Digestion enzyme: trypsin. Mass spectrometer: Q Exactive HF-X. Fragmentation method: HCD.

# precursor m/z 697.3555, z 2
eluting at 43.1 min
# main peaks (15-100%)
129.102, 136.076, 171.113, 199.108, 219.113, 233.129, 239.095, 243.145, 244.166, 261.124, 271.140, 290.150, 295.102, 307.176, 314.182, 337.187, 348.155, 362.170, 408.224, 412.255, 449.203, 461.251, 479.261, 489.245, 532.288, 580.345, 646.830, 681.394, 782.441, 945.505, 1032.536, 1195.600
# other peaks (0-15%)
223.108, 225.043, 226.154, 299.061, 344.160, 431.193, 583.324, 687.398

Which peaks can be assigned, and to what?
244.166	y2
412.255	y4
580.345	y6
681.394	y7
782.441	y8
945.505	y9
1032.536	y10
1195.600	y11
646.830	y12^2
199.108	b2
362.170	b3
449.203	b4
129.102	y1-H2O
226.154	y2-H2O
344.160	b3-H2O
431.193	b4-H2O
171.113	a2
233.129	int. PY-CO
261.124	int. PY
337.187	int. PAPA
348.155	int. PYS
136.076	Imm-Y

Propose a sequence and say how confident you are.
TPYSYTTPAPAPK - almost certain

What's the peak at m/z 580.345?
You are looking at y6 at m/z 580.345, which corresponds to the last 6 residues (PAPAPK), charge 1+.

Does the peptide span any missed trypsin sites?
The peptide contains none.

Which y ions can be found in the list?
y2, y4, y6, y7, y8, y9, y10, y11 and y12.